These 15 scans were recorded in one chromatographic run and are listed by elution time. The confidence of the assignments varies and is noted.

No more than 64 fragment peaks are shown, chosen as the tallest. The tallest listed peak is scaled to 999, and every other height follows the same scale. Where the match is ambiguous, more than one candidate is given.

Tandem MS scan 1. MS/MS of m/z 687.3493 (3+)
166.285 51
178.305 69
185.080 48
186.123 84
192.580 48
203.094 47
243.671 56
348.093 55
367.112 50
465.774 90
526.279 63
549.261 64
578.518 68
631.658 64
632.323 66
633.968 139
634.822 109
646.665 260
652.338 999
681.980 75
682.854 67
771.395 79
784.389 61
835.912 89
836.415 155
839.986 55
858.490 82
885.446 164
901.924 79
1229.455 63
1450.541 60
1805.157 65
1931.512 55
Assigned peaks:
  784.389 y7
  885.446 y8
  835.912 y16²⁺
  632.323 b5
  771.395 b14²⁺
  186.123 y2-H2O
  836.415 y16²⁺ M+1
Rank 1: FLEELGEGKATTAH[Carbamidomethyl]DLSGK [unlikely, 30%] / FLEELGEGKATTAHD[Carbamidomethyl]LSGK [unlikely, 5%] / other [likely, 65%]
The site of the modification is ambiguous.

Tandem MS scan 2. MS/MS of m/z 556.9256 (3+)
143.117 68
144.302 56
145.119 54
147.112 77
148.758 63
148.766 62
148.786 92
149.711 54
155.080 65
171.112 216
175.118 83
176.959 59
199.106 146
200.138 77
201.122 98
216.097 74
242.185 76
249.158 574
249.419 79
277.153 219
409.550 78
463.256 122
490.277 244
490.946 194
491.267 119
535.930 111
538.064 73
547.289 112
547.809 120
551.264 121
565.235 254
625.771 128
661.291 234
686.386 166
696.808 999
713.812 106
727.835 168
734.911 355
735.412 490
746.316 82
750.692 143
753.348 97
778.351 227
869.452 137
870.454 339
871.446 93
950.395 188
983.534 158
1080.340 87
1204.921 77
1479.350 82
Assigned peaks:
  175.118 y1
  565.235 y4
  778.351 y6
  950.395 y8
  625.771 y10²⁺
  661.291 y11²⁺
  696.808 y12²⁺
  753.348 y13²⁺
  277.153 b2
  249.158 a2
Rank 1: YLAADK[Carbamidomethyl]DGNVTC[Carbamidomethyl]ER [possible, 40%] / YLAAD[Carbamidomethyl]KDGNVTC[Carbamidomethyl]ER [unlikely, 35%] / other [unlikely, 25%]
The site of the modification is ambiguous.

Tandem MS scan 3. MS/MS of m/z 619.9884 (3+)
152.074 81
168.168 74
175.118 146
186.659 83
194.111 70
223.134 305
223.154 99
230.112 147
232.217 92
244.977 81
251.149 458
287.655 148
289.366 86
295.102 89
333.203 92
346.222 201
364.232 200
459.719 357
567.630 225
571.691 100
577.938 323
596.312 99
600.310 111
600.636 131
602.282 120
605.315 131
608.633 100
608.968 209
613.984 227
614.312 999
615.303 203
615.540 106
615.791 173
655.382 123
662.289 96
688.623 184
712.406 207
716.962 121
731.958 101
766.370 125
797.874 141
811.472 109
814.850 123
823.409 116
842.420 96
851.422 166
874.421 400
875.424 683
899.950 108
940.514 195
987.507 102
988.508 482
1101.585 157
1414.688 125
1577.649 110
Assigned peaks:
  175.118 y1
  223.134 y3²⁺
  287.655 y4²⁺
  459.719 y7²⁺
  602.282 y10²⁺
  766.370 y13²⁺
  655.382 b5
  712.406 b6
  811.472 b7
  940.514 b8
  842.420 b14²⁺
  613.984 p-H2O³⁺
  614.312 p-NH3³⁺
Rank 1: [Carbamidomethyl]-RLSQIGVENTEENRR [unlikely, 25%] / other [likely, 75%]

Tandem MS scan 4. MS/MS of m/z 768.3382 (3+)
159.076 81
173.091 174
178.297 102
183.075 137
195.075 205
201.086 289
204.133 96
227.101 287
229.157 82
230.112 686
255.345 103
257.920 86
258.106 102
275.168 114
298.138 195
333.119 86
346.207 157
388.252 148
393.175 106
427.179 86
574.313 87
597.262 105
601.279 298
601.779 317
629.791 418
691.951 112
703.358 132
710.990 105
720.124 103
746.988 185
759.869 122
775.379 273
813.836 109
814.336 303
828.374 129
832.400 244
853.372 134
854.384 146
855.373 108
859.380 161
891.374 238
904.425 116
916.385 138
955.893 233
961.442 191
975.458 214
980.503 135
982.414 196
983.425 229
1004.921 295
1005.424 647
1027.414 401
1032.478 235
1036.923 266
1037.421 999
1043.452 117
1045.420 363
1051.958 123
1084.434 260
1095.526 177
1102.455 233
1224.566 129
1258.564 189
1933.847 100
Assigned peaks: none made
Rank 1: no confident match

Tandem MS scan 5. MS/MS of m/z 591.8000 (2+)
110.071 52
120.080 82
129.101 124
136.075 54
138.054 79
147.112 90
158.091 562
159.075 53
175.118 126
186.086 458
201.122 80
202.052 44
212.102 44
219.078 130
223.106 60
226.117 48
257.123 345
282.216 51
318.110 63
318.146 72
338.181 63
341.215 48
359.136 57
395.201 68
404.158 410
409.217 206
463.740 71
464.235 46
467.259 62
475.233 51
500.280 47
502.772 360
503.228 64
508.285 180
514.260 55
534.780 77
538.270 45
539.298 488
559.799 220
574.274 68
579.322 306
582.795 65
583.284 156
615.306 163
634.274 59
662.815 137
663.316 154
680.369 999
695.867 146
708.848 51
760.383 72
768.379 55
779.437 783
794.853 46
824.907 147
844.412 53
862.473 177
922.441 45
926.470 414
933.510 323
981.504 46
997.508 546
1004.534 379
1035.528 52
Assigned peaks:
  175.118 y1
  338.181 y2
  409.217 y3
  508.285 y4
  579.322 y5
  680.369 y6
  779.437 y7
  926.470 y8
  463.740 y8²⁺
  997.508 y9
  534.780 y10²⁺
  186.086 b2
  257.123 b3
  404.158 b4
  503.228 b5
  862.473 y8-CH4SO
  933.510 y9-CH4SO
  158.091 a2
  475.233 a5
  559.799 p-CH4SO²⁺
  582.795 p-H2O²⁺
  583.284 p-NH3²⁺
  201.122 int. VT
  219.078 int. AM[Oxidation]
  318.146 int. AM[Oxidation]V
  136.075 imm(Y)
Rank 1: [Carbamidomethyl]-GAAM[Oxidation]VTAVAYR [probable, 85%] / other [unlikely, 15%]

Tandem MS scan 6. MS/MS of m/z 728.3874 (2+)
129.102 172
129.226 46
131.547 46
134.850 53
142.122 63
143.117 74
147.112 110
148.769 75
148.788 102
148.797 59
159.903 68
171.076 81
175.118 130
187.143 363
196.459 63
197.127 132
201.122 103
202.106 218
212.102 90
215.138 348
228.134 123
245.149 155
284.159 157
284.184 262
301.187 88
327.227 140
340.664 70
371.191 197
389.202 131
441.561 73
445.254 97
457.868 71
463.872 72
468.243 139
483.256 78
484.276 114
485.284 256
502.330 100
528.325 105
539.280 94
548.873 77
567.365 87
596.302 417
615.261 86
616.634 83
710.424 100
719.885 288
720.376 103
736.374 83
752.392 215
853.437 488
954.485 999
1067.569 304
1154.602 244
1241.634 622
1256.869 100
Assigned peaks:
  147.112 y1
  468.243 y4
  539.280 y5
  596.302 y6
  752.392 y7
  853.437 y8
  954.485 y9
  1067.569 y10
  1154.602 y11
  1241.634 y12
  215.138 b2
  389.202 b4
  129.102 y1-H2O
  197.127 b2-H2O
  284.159 b3-H2O
  371.191 b4-H2O
  484.276 b5-H2O
  187.143 a2
  201.122 int. SL
Rank 1: LTSSLTTK[Formyl]GASSFK [probable, 90%]
Organism: Homo sapiens

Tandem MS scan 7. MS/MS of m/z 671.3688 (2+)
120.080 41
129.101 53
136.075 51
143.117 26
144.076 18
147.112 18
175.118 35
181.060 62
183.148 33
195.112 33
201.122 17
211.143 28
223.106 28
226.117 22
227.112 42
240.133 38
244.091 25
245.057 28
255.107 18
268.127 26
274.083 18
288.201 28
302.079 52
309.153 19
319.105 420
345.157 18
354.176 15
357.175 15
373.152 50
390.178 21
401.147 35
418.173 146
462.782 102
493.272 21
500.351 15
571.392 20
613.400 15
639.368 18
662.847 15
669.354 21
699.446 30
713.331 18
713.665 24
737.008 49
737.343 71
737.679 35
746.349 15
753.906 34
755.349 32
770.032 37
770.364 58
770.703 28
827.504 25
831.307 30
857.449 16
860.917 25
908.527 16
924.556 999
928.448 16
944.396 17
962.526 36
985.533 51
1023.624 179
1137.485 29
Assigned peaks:
  175.118 y1
  288.201 y2
  500.351 y4
  571.392 y5
  699.446 y6
  827.504 y7
  924.556 y8
  462.782 y8²⁺
  1023.624 y9
  319.105 b2
  418.173 b3
  255.107 b2-CH4SO
  302.079 b2-NH3
  354.176 b3-CH4SO
  401.147 b3-NH3
  144.076 a1
  390.178 a3
  639.368 p-CH4SO²⁺
  662.847 p-NH3²⁺
  226.117 int. PQ
Rank 1: [Carbamidomethyl]-NM[Oxidation]VPQQALVIR [probable, 85%] / other [unlikely, 15%]

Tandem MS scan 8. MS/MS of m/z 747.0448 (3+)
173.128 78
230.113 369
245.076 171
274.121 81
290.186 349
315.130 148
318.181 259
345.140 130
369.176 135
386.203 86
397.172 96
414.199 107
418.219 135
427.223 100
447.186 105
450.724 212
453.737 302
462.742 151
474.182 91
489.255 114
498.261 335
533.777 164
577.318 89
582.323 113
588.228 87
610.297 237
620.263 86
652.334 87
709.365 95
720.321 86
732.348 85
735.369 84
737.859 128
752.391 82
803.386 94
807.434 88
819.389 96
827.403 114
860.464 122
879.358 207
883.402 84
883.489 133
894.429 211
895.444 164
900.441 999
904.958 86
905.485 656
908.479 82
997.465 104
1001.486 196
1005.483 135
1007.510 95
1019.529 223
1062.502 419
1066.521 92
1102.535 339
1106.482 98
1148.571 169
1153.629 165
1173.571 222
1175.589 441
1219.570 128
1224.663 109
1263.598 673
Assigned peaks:
  732.348 y7
  803.386 y8
  900.441 y9
  450.724 y9²⁺
  1001.486 y10
  1102.535 y11
  1173.571 y12
  315.130 b3
  414.199 b4
  752.391 b8
  904.958 y20-NH3²⁺
  397.172 b4-NH3
  735.369 b8-NH3
  386.203 a4
Rank 1: QADVPAAVTAAAATTPAAE[Carbamidomethyl]DAAAK [unlikely, 20%] / QADVPAAVTAAAATTPAAED[Carbamidomethyl]AAAK [unlikely, 20%] / other [possible, 60%]
The site of the modification is ambiguous.

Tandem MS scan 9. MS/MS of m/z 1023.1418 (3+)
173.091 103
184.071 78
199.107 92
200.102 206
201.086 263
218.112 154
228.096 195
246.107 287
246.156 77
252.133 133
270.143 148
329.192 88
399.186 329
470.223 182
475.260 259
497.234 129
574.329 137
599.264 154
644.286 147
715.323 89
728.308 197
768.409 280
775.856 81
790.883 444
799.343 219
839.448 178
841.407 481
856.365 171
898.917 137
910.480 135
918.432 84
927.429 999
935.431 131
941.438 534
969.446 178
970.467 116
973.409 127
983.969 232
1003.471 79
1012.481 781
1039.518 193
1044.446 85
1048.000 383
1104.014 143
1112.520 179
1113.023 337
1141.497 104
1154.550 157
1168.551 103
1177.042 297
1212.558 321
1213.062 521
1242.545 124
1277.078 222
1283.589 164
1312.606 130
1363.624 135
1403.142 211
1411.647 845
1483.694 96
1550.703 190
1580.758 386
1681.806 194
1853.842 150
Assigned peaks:
  246.156 y2
  475.260 y4
  574.329 y5
  768.409 y7
  839.448 y8
  910.480 y9
  1039.518 y10
  1154.550 y11
  1283.589 y12
  1483.694 y14
  1580.758 y15
  790.883 y15²⁺
  1681.806 y16
  841.407 y16²⁺
  898.917 y17²⁺
  1853.842 y18
  927.429 y18²⁺
  983.969 y19²⁺
  1012.481 y20²⁺
  1048.000 y21²⁺
  1112.520 y22²⁺
  1177.042 y23²⁺
  1212.558 y24²⁺
  1277.078 y25²⁺
  1312.606 y26²⁺
  941.438 y28³⁺
  246.107 b2
  644.286 b6
  715.323 b7
  973.409 b9
  1044.446 b10
  918.432 y18-H2O²⁺
  1003.471 y20-H2O²⁺
  1104.014 y22-NH3²⁺
  1403.142 y28-NH3²⁺
  228.096 b2-H2O
  497.234 b5-H2O
  218.112 a2
  173.091 int. TA
  199.107 int. TP
  200.102 int. QA
  201.086 int. AE
  252.133 int. PTA-H2O
  270.143 int. PTA
  399.186 int. PTAE
  470.223 int. PTAEA
  599.264 int. PTAEAE
  1113.023 y22²⁺ M+1
  1213.062 y24²⁺ M+1
Rank 1: [Carbamidomethyl]-STPTAEAEEAGIGDTPSLEDEAAGHVTQAR [likely, 70%] / other [unlikely, 30%]

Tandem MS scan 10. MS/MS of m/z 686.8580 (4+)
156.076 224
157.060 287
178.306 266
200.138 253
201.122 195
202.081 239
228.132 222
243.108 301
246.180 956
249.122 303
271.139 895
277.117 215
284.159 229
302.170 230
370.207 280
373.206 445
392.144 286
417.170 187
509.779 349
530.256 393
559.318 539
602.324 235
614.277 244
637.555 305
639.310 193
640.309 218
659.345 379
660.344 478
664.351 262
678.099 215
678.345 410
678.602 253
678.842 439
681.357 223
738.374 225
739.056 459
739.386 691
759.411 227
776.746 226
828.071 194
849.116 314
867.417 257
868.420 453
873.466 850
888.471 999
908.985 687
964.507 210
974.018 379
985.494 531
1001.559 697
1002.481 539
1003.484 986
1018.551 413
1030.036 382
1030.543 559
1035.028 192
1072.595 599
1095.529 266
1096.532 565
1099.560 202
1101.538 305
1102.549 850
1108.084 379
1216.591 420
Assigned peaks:
  246.180 y2
  664.351 y12²⁺
  873.466 y16²⁺
  908.985 y17²⁺
  1030.036 y19²⁺
  1108.084 y21²⁺
  739.056 y21³⁺
  776.746 y22³⁺
  202.081 b2
  417.170 b4
  530.256 b5
  370.207 y7-NH3²⁺
  964.507 y18-NH3²⁺
  1099.560 y21-NH3²⁺
  271.139 int. GVN
  739.386 y21³⁺ M+1
  1030.543 y19²⁺ M+1
Rank 1: [Carbamidomethyl]-GSTNLGVNQAGFTLHSAIYAARPDVK [unlikely, 35%] / other [likely, 65%]

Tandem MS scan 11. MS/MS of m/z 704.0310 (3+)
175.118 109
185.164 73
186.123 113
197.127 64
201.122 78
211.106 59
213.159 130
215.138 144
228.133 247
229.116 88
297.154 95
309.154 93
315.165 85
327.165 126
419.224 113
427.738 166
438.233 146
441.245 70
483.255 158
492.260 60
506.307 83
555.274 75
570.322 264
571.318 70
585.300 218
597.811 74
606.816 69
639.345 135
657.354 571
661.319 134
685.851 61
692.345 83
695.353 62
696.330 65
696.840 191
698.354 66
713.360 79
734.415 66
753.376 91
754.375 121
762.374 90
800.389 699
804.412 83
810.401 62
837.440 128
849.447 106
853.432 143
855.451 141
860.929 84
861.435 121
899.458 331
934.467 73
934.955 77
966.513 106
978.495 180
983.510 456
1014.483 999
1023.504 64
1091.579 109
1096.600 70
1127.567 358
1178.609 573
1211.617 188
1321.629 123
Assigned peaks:
  438.233 y4
  585.300 y5
  713.360 y6
  800.389 y7
  899.458 y8
  1014.483 y9
  1127.567 y10
  570.322 b5
  657.354 b6
  855.451 b8
  983.510 b9
  492.260 b9²⁺
  1096.600 b10
  1211.617 b11
  211.106 y4-NH3²⁺
  695.353 y6-H2O
  696.330 y6-NH3
  762.374 y14-NH3²⁺
  639.345 b6-H2O
  837.440 b8-H2O
  419.224 b8-H2O²⁺
  483.255 b9-H2O²⁺
  698.354 p-NH3³⁺
  201.122 int. ID-CO
  229.116 int. ID
  297.154 int. VSQ-H2O
  309.154 int. PTQ-H2O
  315.165 int. VSQ
  327.165 int. PTQ
  555.274 int. PTQID
Rank 1: K[Carbamidomethyl]LGDVSPTQIDVSQFGSFK [unlikely, 35%] / [Carbamidomethyl]-KLGDVSPTQIDVSQFGSFK [unlikely, 35%] / other [unlikely, 30%]
The site of the modification is ambiguous.

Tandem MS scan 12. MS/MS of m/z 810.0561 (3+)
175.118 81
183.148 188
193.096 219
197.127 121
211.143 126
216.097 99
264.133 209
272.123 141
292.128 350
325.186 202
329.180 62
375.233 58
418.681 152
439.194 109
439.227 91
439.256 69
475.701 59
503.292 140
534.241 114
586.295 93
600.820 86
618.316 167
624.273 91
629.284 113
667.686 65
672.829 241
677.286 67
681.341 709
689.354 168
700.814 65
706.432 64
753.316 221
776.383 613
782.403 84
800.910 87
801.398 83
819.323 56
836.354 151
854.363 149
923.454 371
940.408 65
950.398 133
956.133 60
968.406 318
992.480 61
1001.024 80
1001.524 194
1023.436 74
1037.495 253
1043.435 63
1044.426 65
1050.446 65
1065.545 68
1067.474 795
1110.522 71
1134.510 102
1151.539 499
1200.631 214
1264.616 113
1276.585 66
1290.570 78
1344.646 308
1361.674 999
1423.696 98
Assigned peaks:
  175.118 y1
  375.233 y3
  503.292 y4
  618.316 y5
  689.354 y6
  776.383 y7
  923.454 y8
  1037.495 y9
  1151.539 y10
  1264.616 y11
  1361.674 y12
  681.341 y12²⁺
  292.128 b2
  439.194 b3
  624.273 b5
  753.316 b6
  854.363 b7
  968.406 b8
  1067.474 b9
  1134.510 y10-NH3
  1344.646 y12-NH3
  672.829 y12-NH3²⁺
  836.354 b7-H2O
  950.398 b8-H2O
  1050.446 b9-NH3
  193.096 a1
  264.133 a2
  940.408 a8
  183.148 int. PL-CO
  197.127 int. VP
  211.143 int. PL
  216.097 int. TN
  325.186 int. PLN
  329.180 int. QVT
  439.227 int. PLNN
  586.295 int. PLNNF
Rank 1: [Carbamidomethyl]-YAFGQETNVPLNNFSADQVTR [possible, 60%] / other [possible, 40%]

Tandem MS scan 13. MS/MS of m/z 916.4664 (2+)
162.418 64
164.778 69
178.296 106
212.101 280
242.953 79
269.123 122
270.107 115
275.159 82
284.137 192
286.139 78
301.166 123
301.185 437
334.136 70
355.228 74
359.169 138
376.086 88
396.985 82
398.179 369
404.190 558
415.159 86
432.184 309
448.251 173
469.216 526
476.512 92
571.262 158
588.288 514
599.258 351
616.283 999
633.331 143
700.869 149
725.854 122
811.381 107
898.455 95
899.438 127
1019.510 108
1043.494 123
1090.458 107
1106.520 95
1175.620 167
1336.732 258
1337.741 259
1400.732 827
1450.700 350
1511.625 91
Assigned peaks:
  1175.620 y11
  1400.732 y13
  700.869 y13²⁺
  212.101 b2
  269.123 b3
  432.184 b4
  1336.732 y13-CH4SO
  404.190 a4
  1337.741 y13-CH4SO M+1
Rank 1: [Carbamidomethyl]-GPGYPQAEALLAEAM[Oxidation]LK [unlikely, 35%] / other [likely, 65%]

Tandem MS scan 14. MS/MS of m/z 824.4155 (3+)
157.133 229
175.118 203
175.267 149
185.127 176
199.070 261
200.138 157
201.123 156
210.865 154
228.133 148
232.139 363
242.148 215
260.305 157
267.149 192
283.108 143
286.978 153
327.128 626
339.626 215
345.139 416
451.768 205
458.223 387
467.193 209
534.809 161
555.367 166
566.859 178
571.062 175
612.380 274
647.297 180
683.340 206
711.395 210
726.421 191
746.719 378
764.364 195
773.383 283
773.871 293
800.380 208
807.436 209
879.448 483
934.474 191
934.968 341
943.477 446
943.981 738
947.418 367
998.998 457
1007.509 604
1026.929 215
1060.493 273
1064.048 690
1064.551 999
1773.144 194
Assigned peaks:
  175.118 y1
  232.139 y2
  947.418 y9
  1060.493 y10
  773.383 y14²⁺
  879.448 y16²⁺
  943.477 y17²⁺
  1007.509 y18²⁺
  1064.048 y19²⁺
  345.139 b3
  458.223 b4
  764.364 y14-H2O²⁺
  934.474 y17-H2O²⁺
  934.968 y17-NH3²⁺
  998.998 y18-NH3²⁺
  199.070 b2-H2O
  327.128 b3-H2O
  200.138 int. IN-CO
  228.133 int. IN
  242.148 int. QL
  943.981 y17²⁺ M+1
  1064.551 y19²⁺ M+1
Rank 1: DTQLQQIVDK[Formyl]TIINADKDGDGR [unlikely, 30%] / other [likely, 70%]

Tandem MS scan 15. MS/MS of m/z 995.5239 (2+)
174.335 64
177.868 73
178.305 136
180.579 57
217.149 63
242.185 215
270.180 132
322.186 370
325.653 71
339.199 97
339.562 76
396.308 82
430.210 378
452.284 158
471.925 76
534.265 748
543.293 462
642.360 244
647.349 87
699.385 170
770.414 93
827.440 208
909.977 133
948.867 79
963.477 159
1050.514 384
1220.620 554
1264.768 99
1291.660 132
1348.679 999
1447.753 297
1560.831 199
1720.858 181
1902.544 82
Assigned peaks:
  322.186 y2
  534.265 y4
  647.349 y5
  963.477 y9
  1050.514 y10
  1220.620 y12
  1291.660 y13
  1348.679 y14
  1447.753 y15
  1560.831 y16
  1720.858 y17
  270.180 b2
  430.210 b3
  543.293 b4
  642.360 b5
  699.385 b6
  770.414 b7
  827.440 b8
  242.185 a2
  339.199 int. AGIP
Rank 1: [Carbamidomethyl]-VIC[Carbamidomethyl]LVGAGISTSAGIPDFR [likely, 75%] / other [unlikely, 25%]

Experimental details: The sample analysed here came from Homo sapiens. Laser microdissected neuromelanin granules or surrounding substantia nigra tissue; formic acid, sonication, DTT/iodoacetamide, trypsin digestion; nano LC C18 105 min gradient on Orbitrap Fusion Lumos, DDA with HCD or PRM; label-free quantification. The proteins had been digested by trypsin. Mass spectrometer Orbitrap Fusion Lumos, fragmentation HCD.